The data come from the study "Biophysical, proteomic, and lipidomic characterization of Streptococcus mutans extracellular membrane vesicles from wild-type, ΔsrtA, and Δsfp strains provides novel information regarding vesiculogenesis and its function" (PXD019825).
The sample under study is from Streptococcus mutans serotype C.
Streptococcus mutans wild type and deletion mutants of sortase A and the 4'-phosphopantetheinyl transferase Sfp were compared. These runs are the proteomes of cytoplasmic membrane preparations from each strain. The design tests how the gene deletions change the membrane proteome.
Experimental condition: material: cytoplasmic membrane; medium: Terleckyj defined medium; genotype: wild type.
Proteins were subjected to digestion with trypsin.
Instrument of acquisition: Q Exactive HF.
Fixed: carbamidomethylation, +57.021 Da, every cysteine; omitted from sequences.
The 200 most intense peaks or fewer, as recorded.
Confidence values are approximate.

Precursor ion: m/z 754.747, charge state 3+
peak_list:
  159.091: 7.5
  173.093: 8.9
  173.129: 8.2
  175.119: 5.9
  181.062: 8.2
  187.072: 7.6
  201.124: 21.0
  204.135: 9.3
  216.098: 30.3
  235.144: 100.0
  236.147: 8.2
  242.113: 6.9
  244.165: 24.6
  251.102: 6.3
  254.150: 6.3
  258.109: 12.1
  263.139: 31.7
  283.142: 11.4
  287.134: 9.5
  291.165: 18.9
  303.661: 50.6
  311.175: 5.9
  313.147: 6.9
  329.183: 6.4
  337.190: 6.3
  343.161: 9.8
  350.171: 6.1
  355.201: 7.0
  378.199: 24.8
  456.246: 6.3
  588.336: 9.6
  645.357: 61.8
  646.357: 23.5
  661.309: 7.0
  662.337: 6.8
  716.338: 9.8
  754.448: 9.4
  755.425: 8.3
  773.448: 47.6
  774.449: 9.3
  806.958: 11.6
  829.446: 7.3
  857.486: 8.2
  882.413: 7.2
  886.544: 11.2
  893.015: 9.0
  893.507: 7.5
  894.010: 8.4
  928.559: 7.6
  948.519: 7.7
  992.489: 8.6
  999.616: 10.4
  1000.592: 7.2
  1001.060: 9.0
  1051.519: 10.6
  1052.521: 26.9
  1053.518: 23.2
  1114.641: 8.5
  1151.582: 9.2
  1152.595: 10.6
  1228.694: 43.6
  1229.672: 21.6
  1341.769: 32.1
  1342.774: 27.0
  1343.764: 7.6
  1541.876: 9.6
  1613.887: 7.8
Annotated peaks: 204.14 = y2 +GK; 291.17 = y3 +S; 378.20 = y4 +S; 588.34 = y6 +PI; 645.36 = y7 +G; 773.45 = y8 +K; 886.54 = y9 +L; 999.62 = y10 +L; 1114.64 = y11 +D; 1228.69 = y12 +N; 1341.77 = y13 +L; 1541.88 = y15 +SI; 806.96 = y16++ +A; 857.49 = y17++ +T; 893.02 = y18++ +A; 263.14 = b2 +VY; 350.17 = b3 +S; 948.52 = y19-NH3++; 829.45 = b16-NH3++; 235.14 = a2; 173.09 = internal AT; 173.13 = internal SI-CO; 201.12 = internal SI; 216.10 = internal SQ; 251.10 = internal YS; 287.13 = internal SQA; 343.16 = internal LND; 456.25 = internal ILND; 236.15 = a2 isotope; 646.36 = y7 isotope; 774.45 = y8 isotope; 1342.77 = y13 isotope
Leading candidate: VYSQATASILNDLLKGPISSGK
Conf.: confident, 99%
Other candidates: n/a
Theoretical neutral mass: 2261.2267 Da; Intensity explained: 62%; Protein match: Penicillin-binding protein PBP1B (pbp1b, A0AAX1K2I8); Residues: 602-623; Organism: Streptococcus mutans